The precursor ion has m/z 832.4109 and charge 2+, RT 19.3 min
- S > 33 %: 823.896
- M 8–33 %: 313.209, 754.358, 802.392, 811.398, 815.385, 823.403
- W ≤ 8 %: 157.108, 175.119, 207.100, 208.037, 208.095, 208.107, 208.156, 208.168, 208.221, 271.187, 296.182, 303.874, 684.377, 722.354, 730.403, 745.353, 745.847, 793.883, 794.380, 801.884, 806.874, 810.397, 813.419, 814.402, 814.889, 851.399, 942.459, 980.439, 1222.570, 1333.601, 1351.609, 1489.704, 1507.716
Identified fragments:
175.119 y1
722.354 y6
851.399 y7
980.439 y8
1222.570 y10
1351.609 y11
1507.716 y12
754.358 y12(2+)
313.209 b2
684.377 b5
813.419 b6
942.459 b7
1489.704 b12
745.353 b12(2+)
157.108 y1-H2O
1333.601 y11-H2O
745.847 y12-NH3(2+)
296.182 b2-NH3
823.403 prec-H2O(2+)
823.896 prec-NH3(2+)
Proposed sequence: RRELEEETNAFNR (99%)
Mods: none | Molecular formula: C68H110N24O25 | Calculated mass: 1662.8074 Da | Matched intensity: 70% | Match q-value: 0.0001 | From protein: Septin-8 (SEPTIN8, Q92599) | Position in protein: 388-400 | Order taken from the database: L4-E5, T8-N12

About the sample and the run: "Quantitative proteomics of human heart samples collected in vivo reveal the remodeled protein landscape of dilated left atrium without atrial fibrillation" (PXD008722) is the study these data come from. The sample under study is from Homo sapiens. Tissue homogenized, TCA precipitated, reduced/alkylated, Lys-C/trypsin in-solution digest, C18 SepPak desalting, high-pH reversed-phase prefractionation into 12 fractions; nano-LC C18 1 h gradient, Q Exactive HF, positive ESI, data-dependent Top12 HCD. The proteins had been digested by trypsin. Fragmentation mode: HCD.